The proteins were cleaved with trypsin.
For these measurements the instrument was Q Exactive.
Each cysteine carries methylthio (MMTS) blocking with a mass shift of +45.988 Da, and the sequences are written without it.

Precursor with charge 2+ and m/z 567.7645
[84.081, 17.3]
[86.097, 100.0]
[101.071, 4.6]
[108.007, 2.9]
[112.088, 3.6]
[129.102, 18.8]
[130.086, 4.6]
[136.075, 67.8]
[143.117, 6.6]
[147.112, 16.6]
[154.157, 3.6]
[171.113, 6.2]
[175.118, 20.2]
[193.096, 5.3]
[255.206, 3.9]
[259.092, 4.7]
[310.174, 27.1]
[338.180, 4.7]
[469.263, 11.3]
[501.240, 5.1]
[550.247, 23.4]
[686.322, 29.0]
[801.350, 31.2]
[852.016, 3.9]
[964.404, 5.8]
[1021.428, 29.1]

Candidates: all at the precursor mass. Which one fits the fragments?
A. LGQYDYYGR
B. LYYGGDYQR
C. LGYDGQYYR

C, peptide LGYDGQYYR. Count the b and y ions that match: 4 for A, 2 for B and 8 for C.

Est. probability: 99%
Fragment assignments: 175.118 y1 +R; 338.180 y2 +Y; 501.240 y3 +Y; 686.322 y5 +GQ; 801.350 y6 +D; 964.404 y7 +Y; 1021.428 y8 +G; 171.113 b2 +LG; 143.117 a2; 86.097 immonium L/I; 101.071 immonium Q; 112.088 immonium R-NH3; 136.075 immonium Y